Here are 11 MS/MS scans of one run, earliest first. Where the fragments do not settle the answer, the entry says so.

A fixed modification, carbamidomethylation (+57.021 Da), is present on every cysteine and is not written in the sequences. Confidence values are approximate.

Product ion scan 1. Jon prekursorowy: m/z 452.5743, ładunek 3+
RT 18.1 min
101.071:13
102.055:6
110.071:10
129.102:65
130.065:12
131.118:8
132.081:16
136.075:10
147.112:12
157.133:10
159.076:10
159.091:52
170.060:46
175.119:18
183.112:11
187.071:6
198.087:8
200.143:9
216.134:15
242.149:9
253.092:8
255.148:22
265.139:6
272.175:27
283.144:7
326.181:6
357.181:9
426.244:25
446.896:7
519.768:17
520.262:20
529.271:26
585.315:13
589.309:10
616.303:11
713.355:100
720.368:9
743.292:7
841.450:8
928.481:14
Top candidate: no reliable match

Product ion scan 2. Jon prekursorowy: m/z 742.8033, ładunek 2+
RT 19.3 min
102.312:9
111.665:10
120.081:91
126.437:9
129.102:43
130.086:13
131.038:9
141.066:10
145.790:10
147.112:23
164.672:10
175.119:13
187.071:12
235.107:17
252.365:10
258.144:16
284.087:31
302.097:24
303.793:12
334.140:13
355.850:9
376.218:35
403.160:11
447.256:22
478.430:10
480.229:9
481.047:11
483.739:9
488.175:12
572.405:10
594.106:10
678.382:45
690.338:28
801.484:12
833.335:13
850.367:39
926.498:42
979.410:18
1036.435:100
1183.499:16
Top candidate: unassigned

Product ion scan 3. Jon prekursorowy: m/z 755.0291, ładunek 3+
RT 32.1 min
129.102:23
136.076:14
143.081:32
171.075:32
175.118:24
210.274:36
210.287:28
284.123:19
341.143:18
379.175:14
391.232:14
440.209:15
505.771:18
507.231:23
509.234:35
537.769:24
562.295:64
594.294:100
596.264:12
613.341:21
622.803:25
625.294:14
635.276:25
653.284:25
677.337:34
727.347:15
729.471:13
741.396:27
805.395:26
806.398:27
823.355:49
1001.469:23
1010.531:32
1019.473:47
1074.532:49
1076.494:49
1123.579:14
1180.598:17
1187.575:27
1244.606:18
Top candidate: GP(+15.99)P(+15.99)GP(+15.99)AGAP(+15.99)GPVGP(+15.99)P(+15.99)GVQGIQGM(+15.99)R
Confidence in the match: 0.70
Annotation:
129.102:23 = unknown
136.076:14 = unknown
143.081:32 = a2
171.075:32 = b2
175.118:24 = y1
210.274:36 = unknown
210.287:28 = unknown
284.123:19 = b3
341.143:18 = b4
379.175:14 = y3
391.232:14 = unknown
440.209:15 = unknown
505.771:18 = y10-CH4SO++
507.231:23 = y4
509.234:35 = unknown
537.769:24 = y10++
562.295:64 = y11-CH4SO++
594.294:100 = y11++
596.264:12 = unknown
613.341:21 = y6-CH4SO
622.803:25 = y12++
625.294:14 = a8
635.276:25 = b8-H2O
653.284:25 = b8
677.337:34 = y6
727.347:15 = unknown
729.471:13 = unknown
741.396:27 = y7-CH4SO
805.395:26 = y7
806.398:27 = unknown
823.355:49 = b10
1001.469:23 = b12-H2O
1010.531:32 = y10-CH4SO
1019.473:47 = b12
1074.532:49 = y10
1076.494:49 = b13
1123.579:14 = y11-CH4SO
1180.598:17 = y12-CH4SO
1187.575:27 = y11
1244.606:18 = y12

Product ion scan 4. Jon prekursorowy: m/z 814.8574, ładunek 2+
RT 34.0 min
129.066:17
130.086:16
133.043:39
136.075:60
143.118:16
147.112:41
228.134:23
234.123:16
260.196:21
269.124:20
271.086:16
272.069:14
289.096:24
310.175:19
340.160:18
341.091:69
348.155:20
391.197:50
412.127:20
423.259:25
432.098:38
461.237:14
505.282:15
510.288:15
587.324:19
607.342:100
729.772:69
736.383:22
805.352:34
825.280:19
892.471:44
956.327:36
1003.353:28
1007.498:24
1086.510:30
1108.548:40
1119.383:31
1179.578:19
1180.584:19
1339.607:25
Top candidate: QCCATDGVEPSYIK via the M+1 peak
Confidence in the match: 0.99
Protein: Splicing factor 3B subunit 1 (LOC116293217, A0A6P8HJB8)
Annotation:
129.066:17 = unknown
130.086:16 = y1-NH3
133.043:39 = Imm-C(cam)
136.075:60 = Imm-Y
143.118:16 = unknown
147.112:41 = y1
228.134:23 = unknown
234.123:16 = unknown
260.196:21 = y2
269.124:20 = unknown
271.086:16 = b2-H2O
272.069:14 = b2-NH3
289.096:24 = b2
310.175:19 = unknown
340.160:18 = unknown
341.091:69 = unknown
348.155:20 = internal-PSY
391.197:50 = unknown
412.127:20 = unknown
423.259:25 = y3
432.098:38 = b3-NH3
461.237:14 = internal-PSYI
505.282:15 = unknown
510.288:15 = y4
587.324:19 = unknown
607.342:100 = y5
729.772:69 = unknown
736.383:22 = y6
805.352:34 = parent-H2O++
825.280:19 = unknown
892.471:44 = y8
956.327:36 = unknown
1003.353:28 = b9-H2O
1007.498:24 = y9
1086.510:30 = unknown
1108.548:40 = y10
1119.383:31 = unknown
1179.578:19 = y11
1180.584:19 = y11 isotope
1339.607:25 = y12

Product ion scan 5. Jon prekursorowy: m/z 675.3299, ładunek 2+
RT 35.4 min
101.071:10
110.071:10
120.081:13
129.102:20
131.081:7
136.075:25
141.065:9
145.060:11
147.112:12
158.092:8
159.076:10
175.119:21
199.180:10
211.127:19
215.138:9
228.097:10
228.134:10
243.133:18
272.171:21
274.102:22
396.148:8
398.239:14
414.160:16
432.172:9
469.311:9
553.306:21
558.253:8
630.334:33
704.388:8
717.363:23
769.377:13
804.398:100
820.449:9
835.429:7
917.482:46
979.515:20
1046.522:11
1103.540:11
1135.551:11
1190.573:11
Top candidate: GTSGEISSPNFPR via the M+1 peak
Confidence in the match: 0.99
Protein: Fibrillin-1-like (LOC116292408, A0A6P8HGQ1)
Annotation:
101.071:10 = unknown
110.071:10 = unknown
120.081:13 = Imm-F
129.102:20 = unknown
131.081:7 = a2
136.075:25 = unknown
141.065:9 = b2-H2O
145.060:11 = internal-SG
147.112:12 = unknown
158.092:8 = y1-NH3
159.076:10 = b2
175.119:21 = y1
199.180:10 = unknown
211.127:19 = unknown
215.138:9 = internal-EI-CO
228.097:10 = b3-H2O
228.134:10 = unknown
243.133:18 = internal-EI
272.171:21 = y2
274.102:22 = internal-SGE
396.148:8 = unknown
398.239:14 = unknown
414.160:16 = b5-H2O
432.172:9 = b5
469.311:9 = unknown
553.306:21 = unknown
558.253:8 = unknown
630.334:33 = y5
704.388:8 = unknown
717.363:23 = y6
769.377:13 = unknown
804.398:100 = y7
820.449:9 = unknown
835.429:7 = unknown
917.482:46 = y8
979.515:20 = unknown
1046.522:11 = y9
1103.540:11 = y10
1135.551:11 = unknown
1190.573:11 = y11

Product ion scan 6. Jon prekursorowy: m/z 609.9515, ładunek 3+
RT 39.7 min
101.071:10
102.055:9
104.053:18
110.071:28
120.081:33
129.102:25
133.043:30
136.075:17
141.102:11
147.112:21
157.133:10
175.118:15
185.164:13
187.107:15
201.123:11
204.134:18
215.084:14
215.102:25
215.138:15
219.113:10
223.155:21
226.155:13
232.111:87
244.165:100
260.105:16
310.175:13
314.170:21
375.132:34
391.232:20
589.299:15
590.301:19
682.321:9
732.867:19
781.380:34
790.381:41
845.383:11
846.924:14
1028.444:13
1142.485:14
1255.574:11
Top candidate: CVDVVLNSCPHDLDGK
Confidence in the match: 0.99
Protein: RNA-binding protein Musashi homolog 2-like (LOC116307714, A0A6P8JAN2); Cleavage: one end was not made by the enzyme
Annotation:
101.071:10 = unknown
102.055:9 = unknown
104.053:18 = unknown
110.071:28 = Imm-H
120.081:33 = unknown
129.102:25 = y1-H2O
133.043:30 = a1
136.075:17 = unknown
141.102:11 = unknown
147.112:21 = y1
157.133:10 = unknown
175.118:15 = unknown
185.164:13 = unknown
187.107:15 = y2-NH3
201.123:11 = unknown
204.134:18 = y2
215.084:14 = unknown
215.102:25 = unknown
215.138:15 = unknown
219.113:10 = unknown
223.155:21 = unknown
226.155:13 = unknown
232.111:87 = a2
244.165:100 = unknown
260.105:16 = b2
310.175:13 = unknown
314.170:21 = internal-VDV
375.132:34 = b3
391.232:20 = unknown
589.299:15 = unknown
590.301:19 = unknown
682.321:9 = unknown
732.867:19 = unknown
781.380:34 = y7
790.381:41 = unknown
845.383:11 = unknown
846.924:14 = unknown
1028.444:13 = y9
1142.485:14 = y10
1255.574:11 = y11

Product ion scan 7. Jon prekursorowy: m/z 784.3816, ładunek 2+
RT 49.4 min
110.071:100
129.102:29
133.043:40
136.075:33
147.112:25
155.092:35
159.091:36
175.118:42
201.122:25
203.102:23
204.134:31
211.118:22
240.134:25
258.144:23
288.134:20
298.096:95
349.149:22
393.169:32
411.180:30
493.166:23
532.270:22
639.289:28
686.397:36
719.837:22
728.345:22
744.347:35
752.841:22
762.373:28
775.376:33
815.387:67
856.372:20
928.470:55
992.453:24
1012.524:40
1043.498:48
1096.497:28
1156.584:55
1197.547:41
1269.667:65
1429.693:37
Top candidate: HCLLDIAPDEVER via the M+1 peak
Confidence in the match: 0.99
Protein: Tight junction protein ZO-1-like isoform X1 (LOC116307187, A0A6P8J083)
Annotation:
110.071:100 = Imm-H
129.102:29 = unknown
133.043:40 = Imm-C(cam)
136.075:33 = unknown
147.112:25 = unknown
155.092:35 = unknown
159.091:36 = unknown
175.118:42 = y1
201.122:25 = unknown
203.102:23 = unknown
204.134:31 = unknown
211.118:22 = unknown
240.134:25 = unknown
258.144:23 = unknown
288.134:20 = unknown
298.096:95 = b2
349.149:22 = unknown
393.169:32 = b3-H2O
411.180:30 = b3
493.166:23 = unknown
532.270:22 = y4
639.289:28 = b5
686.397:36 = unknown
719.837:22 = unknown
728.345:22 = unknown
744.347:35 = y6
752.841:22 = unknown
762.373:28 = unknown
775.376:33 = unknown
815.387:67 = y7
856.372:20 = unknown
928.470:55 = y8
992.453:24 = unknown
1012.524:40 = unknown
1043.498:48 = y9
1096.497:28 = unknown
1156.584:55 = y10
1197.547:41 = unknown
1269.667:65 = y11
1429.693:37 = y12

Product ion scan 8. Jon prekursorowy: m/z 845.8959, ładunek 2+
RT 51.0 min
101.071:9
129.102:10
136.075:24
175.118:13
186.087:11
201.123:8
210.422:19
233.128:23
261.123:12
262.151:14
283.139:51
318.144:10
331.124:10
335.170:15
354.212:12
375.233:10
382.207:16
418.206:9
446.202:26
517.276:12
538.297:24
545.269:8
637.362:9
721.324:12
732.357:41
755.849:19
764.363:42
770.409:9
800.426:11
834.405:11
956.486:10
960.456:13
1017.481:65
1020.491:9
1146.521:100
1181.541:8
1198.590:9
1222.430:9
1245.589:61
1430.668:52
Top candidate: YPGQVEGCYVYLSR
Confidence in the match: 0.75
Annotation:
101.071:9 = Imm-Q
129.102:10 = unknown
136.075:24 = Imm-Y
175.118:13 = y1
186.087:11 = internal-GQ
201.123:8 = internal-LS
210.422:19 = unknown
233.128:23 = a2
261.123:12 = b2
262.151:14 = y2
283.139:51 = internal-PGQ
318.144:10 = b3
331.124:10 = unknown
335.170:15 = unknown
354.212:12 = unknown
375.233:10 = y3
382.207:16 = internal-PGQV
418.206:9 = a4
446.202:26 = b4
517.276:12 = a5
538.297:24 = y4
545.269:8 = b5
637.362:9 = y5
721.324:12 = unknown
732.357:41 = unknown
755.849:19 = y13-NH3++
764.363:42 = y13++
770.409:9 = unknown
800.426:11 = y6
834.405:11 = unknown
956.486:10 = unknown
960.456:13 = y7
1017.481:65 = y8
1020.491:9 = unknown
1146.521:100 = y9
1181.541:8 = unknown
1198.590:9 = unknown
1222.430:9 = unknown
1245.589:61 = y10
1430.668:52 = y12

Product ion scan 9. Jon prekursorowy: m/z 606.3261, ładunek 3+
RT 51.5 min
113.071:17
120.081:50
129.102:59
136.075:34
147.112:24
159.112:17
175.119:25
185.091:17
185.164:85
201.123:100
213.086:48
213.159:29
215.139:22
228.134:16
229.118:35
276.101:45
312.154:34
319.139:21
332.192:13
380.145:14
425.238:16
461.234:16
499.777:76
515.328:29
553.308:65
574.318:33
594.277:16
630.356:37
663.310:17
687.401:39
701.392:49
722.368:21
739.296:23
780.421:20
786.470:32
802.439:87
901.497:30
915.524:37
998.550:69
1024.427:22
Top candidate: INDAQASTVITADQIVR via the M+2 peak
Confidence in the match: 0.85
Protein: Acetyl-coenzyme A synthetase (LOC116287700, A0A6P8H1G6)
Annotation:
113.071:17 = unknown
120.081:50 = unknown
129.102:59 = unknown
136.075:34 = unknown
147.112:24 = unknown
159.112:17 = unknown
175.119:25 = y1
185.091:17 = unknown
185.164:85 = unknown
201.123:100 = unknown
213.086:48 = unknown
213.159:29 = unknown
215.139:22 = unknown
228.134:16 = b2
229.118:35 = unknown
276.101:45 = unknown
312.154:34 = unknown
319.139:21 = unknown
332.192:13 = unknown
380.145:14 = unknown
425.238:16 = unknown
461.234:16 = unknown
499.777:76 = unknown
515.328:29 = y4
553.308:65 = unknown
574.318:33 = unknown
594.277:16 = unknown
630.356:37 = y5
663.310:17 = unknown
687.401:39 = unknown
701.392:49 = y6
722.368:21 = unknown
739.296:23 = unknown
780.421:20 = unknown
786.470:32 = unknown
802.439:87 = y7
901.497:30 = unknown
915.524:37 = y8
998.550:69 = unknown
1024.427:22 = unknown

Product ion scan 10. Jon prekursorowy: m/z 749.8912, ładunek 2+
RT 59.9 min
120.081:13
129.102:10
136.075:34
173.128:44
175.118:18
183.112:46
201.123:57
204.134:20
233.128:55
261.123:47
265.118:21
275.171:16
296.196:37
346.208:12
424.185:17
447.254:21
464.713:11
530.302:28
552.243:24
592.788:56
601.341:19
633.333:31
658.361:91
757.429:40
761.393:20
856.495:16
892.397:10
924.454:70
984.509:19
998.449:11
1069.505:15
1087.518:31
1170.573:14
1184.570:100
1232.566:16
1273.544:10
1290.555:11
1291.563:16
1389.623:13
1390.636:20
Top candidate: VTIPYYQWTAAGK via the M+1 peak
Confidence in the match: 0.99
Annotation:
120.081:13 = unknown
129.102:10 = y1-H2O
136.075:34 = Imm-Y
173.128:44 = a2
175.118:18 = unknown
183.112:46 = b2-H2O
201.123:57 = b2
204.134:20 = y2
233.128:55 = internal-PY-CO
261.123:47 = internal-PY
265.118:21 = unknown
275.171:16 = y3
296.196:37 = b3-H2O
346.208:12 = y4
424.185:17 = internal-PYY
447.254:21 = y5
464.713:11 = unknown
530.302:28 = unknown
552.243:24 = internal-PYYQ
592.788:56 = y10++
601.341:19 = unknown
633.333:31 = y6
658.361:91 = unknown
757.429:40 = unknown
761.393:20 = y7
856.495:16 = unknown
892.397:10 = unknown
924.454:70 = y8
984.509:19 = unknown
998.449:11 = unknown
1069.505:15 = y9-H2O
1087.518:31 = y9
1170.573:14 = unknown
1184.570:100 = y10
1232.566:16 = unknown
1273.544:10 = unknown
1290.555:11 = unknown
1291.563:16 = unknown
1389.623:13 = unknown
1390.636:20 = unknown

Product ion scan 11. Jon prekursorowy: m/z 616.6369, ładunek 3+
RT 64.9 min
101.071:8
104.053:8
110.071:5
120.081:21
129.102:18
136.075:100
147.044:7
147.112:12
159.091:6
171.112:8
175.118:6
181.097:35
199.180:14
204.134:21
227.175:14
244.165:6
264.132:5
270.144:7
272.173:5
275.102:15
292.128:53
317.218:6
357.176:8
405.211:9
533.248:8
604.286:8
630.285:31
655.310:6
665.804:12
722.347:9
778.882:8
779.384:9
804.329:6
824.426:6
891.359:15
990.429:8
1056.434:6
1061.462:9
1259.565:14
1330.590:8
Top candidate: YQILAPTAVSGQFMDGK with a sodium ion in place of a proton (+21.982 Da) (unlocalised)
Confidence in the match: 0.90
Protein: Myosin heavy chain, striated muscle-like isoform X1 (LOC116299520, A0A6P8IE54)
Annotation:
101.071:8 = Imm-Q
104.053:8 = Imm-M
110.071:5 = unknown
120.081:21 = Imm-F
129.102:18 = y1-H2O
136.075:100 = Imm-Y
147.044:7 = unknown
147.112:12 = y1
159.091:6 = unknown
171.112:8 = internal-AV
175.118:6 = unknown
181.097:35 = unknown
199.180:14 = internal-IL-CO
204.134:21 = y2
227.175:14 = internal-IL
244.165:6 = unknown
264.132:5 = a2
270.144:7 = internal-APT
272.173:5 = unknown
275.102:15 = b2-NH3
292.128:53 = b2
317.218:6 = unknown
357.176:8 = unknown
405.211:9 = b3
533.248:8 = unknown
604.286:8 = unknown
630.285:31 = y12++
655.310:6 = unknown
665.804:12 = y13++
722.347:9 = y14++
778.882:8 = y15++
779.384:9 = y15++ isotope
804.329:6 = y7
824.426:6 = unknown
891.359:15 = y8
990.429:8 = y9
1056.434:6 = unknown
1061.462:9 = y10
1259.565:14 = y12
1330.590:8 = y13

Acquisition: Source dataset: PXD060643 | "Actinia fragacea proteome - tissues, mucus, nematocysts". Taxonomy: Actinia fragacea. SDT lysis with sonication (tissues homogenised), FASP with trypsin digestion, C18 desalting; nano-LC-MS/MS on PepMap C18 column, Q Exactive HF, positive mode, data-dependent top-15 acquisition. Conditions of this sample: material: nematocysts; extract: SDT buffer protein extract, trypsin digest. Digest: trypsin. Mass spectrometer used: Q Exactive HF.